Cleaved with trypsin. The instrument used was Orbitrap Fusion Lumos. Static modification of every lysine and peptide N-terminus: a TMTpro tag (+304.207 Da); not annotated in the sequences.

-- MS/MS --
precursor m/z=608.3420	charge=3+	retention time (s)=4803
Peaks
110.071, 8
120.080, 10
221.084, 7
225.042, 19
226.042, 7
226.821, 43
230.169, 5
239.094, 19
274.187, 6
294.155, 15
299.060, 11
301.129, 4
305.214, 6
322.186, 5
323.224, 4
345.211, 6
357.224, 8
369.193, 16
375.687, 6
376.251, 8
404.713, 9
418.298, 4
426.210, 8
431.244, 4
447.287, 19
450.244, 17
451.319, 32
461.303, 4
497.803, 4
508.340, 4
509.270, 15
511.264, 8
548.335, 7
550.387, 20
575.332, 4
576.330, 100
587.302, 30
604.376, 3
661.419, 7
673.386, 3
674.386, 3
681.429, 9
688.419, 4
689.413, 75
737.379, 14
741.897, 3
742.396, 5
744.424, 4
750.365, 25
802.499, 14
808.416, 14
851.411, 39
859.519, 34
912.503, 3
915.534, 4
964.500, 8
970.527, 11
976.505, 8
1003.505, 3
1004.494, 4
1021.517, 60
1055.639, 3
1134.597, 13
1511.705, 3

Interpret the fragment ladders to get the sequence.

Charge 3+ and m/z 608.3420 put the neutral mass of the precursor at 1822.004 Da.

Beginning at water plus a proton (19.018), read the y ions from the C-terminus:
y2 322.186: +303.168 = tentatively F + R, order unknown
y3 450.244: +128.058 = Q
y4 587.302: +137.058 = H
y5 750.365: +163.063 = Y
y6 851.411: +101.046 = T
y7 964.500: +113.089 = L/I
y8 1021.517: +57.017 = G
y9 1134.597: +113.080 = L/I
Taking the last y ion from MH+ leaves 688.41 = a stretch that the mass alone does not identify

Take a proton (1.007) as the start and read the b series from the N-terminus:
b1 376.251: +375.244 = A with the terminal +304.21
b2 447.287: +71.036 = A
b3 576.330: +129.043 = E
b4 689.413: +113.083 = L/I
b5 802.499: +113.086 = L/I
b6 859.519: +57.020 = G

Sequence with mass gaps: AAELLGLTYHQ[303.168]. L is written for L/I.

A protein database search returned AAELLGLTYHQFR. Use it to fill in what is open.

303.168 = FR (calculated 303.170)
Total: 1822.006 Da calculated, 1822.004 Da from the precursor.

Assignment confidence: very strong
Matched peaks:
  322.186 y2+
  450.244 y3+
  587.302 y4+
  294.155 y4++
  750.365 y5+
  375.687 y5++
  851.411 y6+
  426.210 y6++
  964.500 y7+
  1021.517 y8+
  511.264 y8++
  1134.597 y9+
  376.251 b1+
  447.287 b2+
  576.330 b3+
  689.413 b4+
  802.499 b5+
  859.519 b6+
  1003.505 y8-H2O+
  1004.494 y8-NH3+
  1055.639 b8-H2O+
  548.335 a3+
  661.419 a4+
  301.129 internal YH
  110.071 Imm-H
  120.080 Imm-F
  305.214 cleaved tag